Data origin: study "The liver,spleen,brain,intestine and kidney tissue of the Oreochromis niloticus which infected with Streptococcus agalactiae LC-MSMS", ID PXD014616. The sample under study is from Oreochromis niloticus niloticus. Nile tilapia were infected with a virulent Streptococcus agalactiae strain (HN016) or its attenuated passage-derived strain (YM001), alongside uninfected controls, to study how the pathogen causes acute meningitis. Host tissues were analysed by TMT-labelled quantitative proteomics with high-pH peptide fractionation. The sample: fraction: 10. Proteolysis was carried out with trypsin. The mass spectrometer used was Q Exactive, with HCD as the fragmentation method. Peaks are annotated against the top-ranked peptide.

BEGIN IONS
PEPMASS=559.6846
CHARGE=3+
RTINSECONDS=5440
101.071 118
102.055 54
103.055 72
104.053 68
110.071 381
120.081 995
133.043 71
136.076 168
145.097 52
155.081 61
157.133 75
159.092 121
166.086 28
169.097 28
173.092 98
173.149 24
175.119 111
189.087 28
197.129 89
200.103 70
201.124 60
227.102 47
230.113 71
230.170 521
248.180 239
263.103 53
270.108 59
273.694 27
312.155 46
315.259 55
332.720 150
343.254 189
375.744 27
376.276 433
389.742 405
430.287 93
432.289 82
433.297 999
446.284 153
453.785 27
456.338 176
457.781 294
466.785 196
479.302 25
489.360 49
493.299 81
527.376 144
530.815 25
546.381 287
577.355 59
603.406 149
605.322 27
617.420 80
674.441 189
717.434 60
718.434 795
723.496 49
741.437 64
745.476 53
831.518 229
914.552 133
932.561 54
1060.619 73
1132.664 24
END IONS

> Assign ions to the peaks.
ion	m/z
y1	376.276
y2	433.297
y3	546.381
y3^2	273.694
y4	617.420
y5	674.441
y6	745.476
b1	343.254
b2	456.338
b3	603.406
b4	718.434
b5	831.518
b6	932.561
b8	1060.619
b6-H2O	914.552
a1	315.259
int. TA-CO	145.097
int. TA-H2O	155.081
int. TA	173.092
int. AGA	200.103
int. TAG	230.113
int. FD	263.103
F immonium	120.081
tag ion	230.170

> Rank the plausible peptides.
#1 [TMT6plex]-ILFDITAGALGK[TMT6plex] (confidence 0.99)

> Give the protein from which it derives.
Charged multivesicular body protein 3 (CHMP3, I3KW69), residues 168 to 179.